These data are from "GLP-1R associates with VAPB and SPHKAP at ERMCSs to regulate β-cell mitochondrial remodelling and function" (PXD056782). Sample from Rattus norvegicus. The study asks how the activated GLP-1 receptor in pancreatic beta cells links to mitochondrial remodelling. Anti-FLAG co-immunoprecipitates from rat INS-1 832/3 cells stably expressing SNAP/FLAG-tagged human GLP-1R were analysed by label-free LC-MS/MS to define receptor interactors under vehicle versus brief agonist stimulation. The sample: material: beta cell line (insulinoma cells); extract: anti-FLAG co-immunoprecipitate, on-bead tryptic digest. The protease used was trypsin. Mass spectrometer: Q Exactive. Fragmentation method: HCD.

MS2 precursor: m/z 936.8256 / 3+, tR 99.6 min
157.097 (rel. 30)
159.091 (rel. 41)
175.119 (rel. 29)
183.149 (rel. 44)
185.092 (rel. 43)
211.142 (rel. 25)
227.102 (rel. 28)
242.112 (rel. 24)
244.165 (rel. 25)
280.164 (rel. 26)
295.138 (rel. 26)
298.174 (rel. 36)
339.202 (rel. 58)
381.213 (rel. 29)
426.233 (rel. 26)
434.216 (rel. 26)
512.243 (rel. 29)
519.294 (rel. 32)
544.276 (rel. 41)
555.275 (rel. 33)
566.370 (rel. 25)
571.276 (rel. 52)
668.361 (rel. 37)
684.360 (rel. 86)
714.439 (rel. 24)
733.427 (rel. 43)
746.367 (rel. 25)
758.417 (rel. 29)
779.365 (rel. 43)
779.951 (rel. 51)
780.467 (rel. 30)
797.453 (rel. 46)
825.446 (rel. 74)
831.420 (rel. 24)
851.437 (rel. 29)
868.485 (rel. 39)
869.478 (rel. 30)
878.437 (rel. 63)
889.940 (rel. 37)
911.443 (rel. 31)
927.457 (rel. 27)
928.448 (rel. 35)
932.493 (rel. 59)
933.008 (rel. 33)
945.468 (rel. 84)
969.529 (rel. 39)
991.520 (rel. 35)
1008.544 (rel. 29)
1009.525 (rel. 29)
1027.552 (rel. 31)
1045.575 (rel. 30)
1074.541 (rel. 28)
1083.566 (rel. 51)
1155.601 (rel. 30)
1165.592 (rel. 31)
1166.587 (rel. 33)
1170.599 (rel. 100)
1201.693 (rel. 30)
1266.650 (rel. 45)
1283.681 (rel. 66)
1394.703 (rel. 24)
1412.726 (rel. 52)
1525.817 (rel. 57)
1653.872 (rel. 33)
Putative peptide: SPLQELYNPIQLELSNTAILHQMR (prob. 99%)
Formula: C124H202N34O38S | Calculated monoisotopic mass: 2807.4640 Da | Precursor error: -3.2 ppm | Intensity explained: 53%
Labelled peaks:
  157.097 a2
  175.119 y1
  183.149 PL-28 internal
  185.092 b2
  211.142 PL internal
  280.164 b3-18
  298.174 b3
  339.202 PLQ internal
  426.233 b4
  434.216 y3
  555.275 b5
  571.276 y4
  668.361 b6
  684.360 y5
  797.453 y6
  831.420 b7
  868.485 y7
  927.457 b8-18
  928.448 b8-17
  932.493 y16^2
  945.468 b8
  969.529 y8
  1083.566 y9
  1155.601 b10
  1170.599 y10
  1266.650 b11-17
  1283.681 b11
  1394.703 y12-18
  1412.726 y12
  1653.872 y14